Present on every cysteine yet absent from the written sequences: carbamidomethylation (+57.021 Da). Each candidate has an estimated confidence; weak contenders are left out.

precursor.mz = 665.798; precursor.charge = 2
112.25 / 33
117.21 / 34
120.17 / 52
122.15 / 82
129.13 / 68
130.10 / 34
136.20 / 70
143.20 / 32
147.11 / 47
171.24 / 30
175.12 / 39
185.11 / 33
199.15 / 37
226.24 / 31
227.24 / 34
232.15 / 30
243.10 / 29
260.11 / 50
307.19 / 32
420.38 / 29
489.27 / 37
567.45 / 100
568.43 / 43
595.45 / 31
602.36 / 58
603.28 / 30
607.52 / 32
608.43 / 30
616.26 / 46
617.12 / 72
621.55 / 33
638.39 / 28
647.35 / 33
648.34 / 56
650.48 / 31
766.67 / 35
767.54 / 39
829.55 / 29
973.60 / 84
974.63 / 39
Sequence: VCGSNLLS(ph)ICK
Conf.: 98%
Alternatives: nothing close
Formula: C51H92N15O20PS2; Matched intensity: 43%; Bond coverage: 4 of 10; From protein: Myelin proteolipid protein (PLP1, P60201); Position in protein: 219-229; Organism: Homo sapiens; Residues whose order the peaks leave open: V1-C2, G3-S8
Ions assigned: {"567.45": "y10-H3PO4++", "973.60": "y9-H3PO4", "617.12": "p-H3PO4++", "129.13": "y1-H2O", "602.36": "y5-H3PO4", "260.11": "b2", "147.11": "y1", "974.63": "y9-H3PO4 iso1", "489.27": "y4-H3PO4", "307.19": "y2", "232.15": "a2", "603.28": "y5-H3PO4 iso1", "420.38": "y3", "829.55": "y7-H3PO4", "243.10": "b2-NH3"}

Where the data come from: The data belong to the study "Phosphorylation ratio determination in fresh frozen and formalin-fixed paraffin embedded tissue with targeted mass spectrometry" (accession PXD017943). The sample was prepared from Homo sapiens. Note that the instrument was Orbitrap Fusion Lumos. Fragment masses are of low resolution, good to about 0.5 m/z.